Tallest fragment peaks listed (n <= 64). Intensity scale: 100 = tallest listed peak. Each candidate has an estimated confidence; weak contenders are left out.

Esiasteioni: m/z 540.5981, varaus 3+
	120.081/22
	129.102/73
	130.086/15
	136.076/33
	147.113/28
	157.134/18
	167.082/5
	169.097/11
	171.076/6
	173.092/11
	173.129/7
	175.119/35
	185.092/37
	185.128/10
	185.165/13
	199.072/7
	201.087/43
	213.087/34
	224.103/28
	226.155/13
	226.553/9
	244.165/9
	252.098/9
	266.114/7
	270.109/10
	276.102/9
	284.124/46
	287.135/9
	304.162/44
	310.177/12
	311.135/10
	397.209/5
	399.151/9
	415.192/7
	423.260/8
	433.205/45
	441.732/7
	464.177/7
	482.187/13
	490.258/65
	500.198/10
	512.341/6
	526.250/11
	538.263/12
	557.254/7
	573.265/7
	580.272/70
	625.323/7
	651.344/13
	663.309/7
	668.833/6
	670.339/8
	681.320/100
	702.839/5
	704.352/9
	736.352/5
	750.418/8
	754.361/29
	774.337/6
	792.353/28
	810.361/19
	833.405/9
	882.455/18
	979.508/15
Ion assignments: 147.113 [y1+ +K]; 310.177 [y2+ +Y]; 423.260 [y3+ +L]; 625.323 [y5+ +SD]; 754.361 [y6+ +E]; 882.455 [y7+ +K]; 441.732 [y7++]; 979.508 [y8+ +P]; 490.258 [y8++]; 668.833 [y11++ +IED]; 704.352 [y12++ +A]; 213.087 [b2+ +DP]; 284.124 [b3+ +A]; 397.209 [b4+ +I]; 526.250 [b5+ +E]; 129.102 [y1-H2O+]; 130.086 [y1-NH3+]; 304.162 [y5-H2O++]; 736.352 [y6-H2O+]; 266.114 [b3-H2O+]; 185.092 [a2+]; 557.254 [internal PKESD]; 670.339 [internal PKESDL]; 136.076 [immonium Y]
Peptide matches:
1. DPAIEDPKESDLYK, near certain
Modified residues: none
Calculated monoisotopic mass: 1618.7726 Da
Share of listed intensity explained: 44%
Bonds covered: 11 of 13
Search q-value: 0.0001
From protein: Lon protease (lon, H9UA14)
Protein positions: 85-98
Protein's organism: Fervidobacterium pennivorans
Measured neutral mass: 1618.772 Da
Order taken from the database: D1-P2, S10-D11

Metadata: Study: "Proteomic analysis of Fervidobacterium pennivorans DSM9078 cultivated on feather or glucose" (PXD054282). Species: Fervidobacterium pennivorans DSM 9078. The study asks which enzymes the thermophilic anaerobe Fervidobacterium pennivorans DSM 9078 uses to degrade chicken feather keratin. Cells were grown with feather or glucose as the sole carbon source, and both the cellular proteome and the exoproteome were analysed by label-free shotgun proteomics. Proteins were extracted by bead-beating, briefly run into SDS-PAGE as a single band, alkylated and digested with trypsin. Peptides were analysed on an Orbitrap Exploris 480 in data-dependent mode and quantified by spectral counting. Sample details: strain: DSM 9078; genome: CP003260. Digest: trypsin. Note that the instrument was Orbitrap Exploris 480.